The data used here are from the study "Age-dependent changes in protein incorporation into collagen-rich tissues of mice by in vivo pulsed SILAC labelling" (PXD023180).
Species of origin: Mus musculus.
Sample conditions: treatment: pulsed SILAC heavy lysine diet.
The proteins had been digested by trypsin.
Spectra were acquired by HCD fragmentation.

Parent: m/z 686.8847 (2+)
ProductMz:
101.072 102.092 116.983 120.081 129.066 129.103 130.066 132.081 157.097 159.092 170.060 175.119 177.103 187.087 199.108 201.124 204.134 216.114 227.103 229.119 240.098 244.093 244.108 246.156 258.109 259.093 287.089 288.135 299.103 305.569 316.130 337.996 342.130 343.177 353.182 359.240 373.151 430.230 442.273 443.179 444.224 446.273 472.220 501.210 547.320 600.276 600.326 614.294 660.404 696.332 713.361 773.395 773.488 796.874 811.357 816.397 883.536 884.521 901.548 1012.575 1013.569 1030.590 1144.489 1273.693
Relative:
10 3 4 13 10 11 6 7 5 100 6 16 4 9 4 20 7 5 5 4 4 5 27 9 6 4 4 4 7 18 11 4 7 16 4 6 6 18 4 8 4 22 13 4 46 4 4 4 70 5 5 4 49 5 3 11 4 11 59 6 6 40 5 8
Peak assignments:
- 159.092: imm(W)
- 660.404: y(6)
- 901.548: y(8)
- 773.488: y(7)
- 547.320: y(5)
- 1030.590: y(9)
- 244.108: int. GW
- 446.273: y(4)
- 201.124: int. SI
- 343.177: b(3)
- 175.119: y(1)
- 472.220: b(4)
- 316.130: int. WE
- 129.103: a(2)
- 884.521: y(8)-17
- 101.072: imm(Q)
- 246.156: y(2)
- 1273.693: y(11)
- 373.151: int. GWE
- 359.240: y(3)
- 258.109: int. EQ
- 1013.569: y(9)-17
- 1012.575: y(9)-18
- 216.114: int. GW-28
- 696.332: b(6)-17
- 157.097: b(2)
- 713.361: b(6)
- 501.210: int. GWEQ
- 444.224: a(4)
- 288.135: int. WE-28
- 883.536: y(8)-18
- 240.098: int. EQ-18
- 442.273: y(8)-18(2+)
- 600.326: y(10)-17(2+)
- 600.276: b(5)
Peptide candidates:
* VGWEQLLTSIAR - high, 99%
Modifications: none
Precursor error: +2.8 ppm
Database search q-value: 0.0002
Source protein: Alpha-actinin-3 (Actn3, O88990)
Protein positions: 728-739
Neutral mass: 1371.755 Da
Order taken from the database: none